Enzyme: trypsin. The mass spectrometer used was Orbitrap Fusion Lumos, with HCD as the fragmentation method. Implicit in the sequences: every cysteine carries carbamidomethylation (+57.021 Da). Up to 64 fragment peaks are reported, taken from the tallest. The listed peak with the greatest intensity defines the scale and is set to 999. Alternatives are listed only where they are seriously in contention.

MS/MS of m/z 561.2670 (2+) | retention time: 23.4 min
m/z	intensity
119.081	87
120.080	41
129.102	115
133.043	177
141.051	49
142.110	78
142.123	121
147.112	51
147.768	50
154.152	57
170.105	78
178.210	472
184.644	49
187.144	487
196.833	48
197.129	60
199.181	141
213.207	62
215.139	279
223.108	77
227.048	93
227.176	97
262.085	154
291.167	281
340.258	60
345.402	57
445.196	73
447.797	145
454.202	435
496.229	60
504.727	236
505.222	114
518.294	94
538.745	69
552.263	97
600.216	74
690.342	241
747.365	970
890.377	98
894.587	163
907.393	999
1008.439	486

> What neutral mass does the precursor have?
Multiplying (m/z − 1.00728) by 2 gives a neutral mass of 1120.519 Da.

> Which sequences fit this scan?
#1 ITCGGDNIGSK: very high

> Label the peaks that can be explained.
129.102	y1-H2O
133.043	imm. C(cam)
147.112	y1
187.144	a2
197.129	b2-H2O
215.139	b2
262.085	TC internal
291.167	y3
445.196	y9-H2O++
454.202	y9++
504.727	y10++
518.294	y5
552.263	parent-H2O++
690.342	y7
747.365	y8
890.377	y9-NH3
907.393	y9
1008.439	y10

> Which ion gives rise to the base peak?
Peak at m/z 907.393, assigned y9: the last 9 residues (CGGDNIGSK), charge 1+.

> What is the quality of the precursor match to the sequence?
The error is +1.0 ppm relative to the theoretical m/z of 561.2664.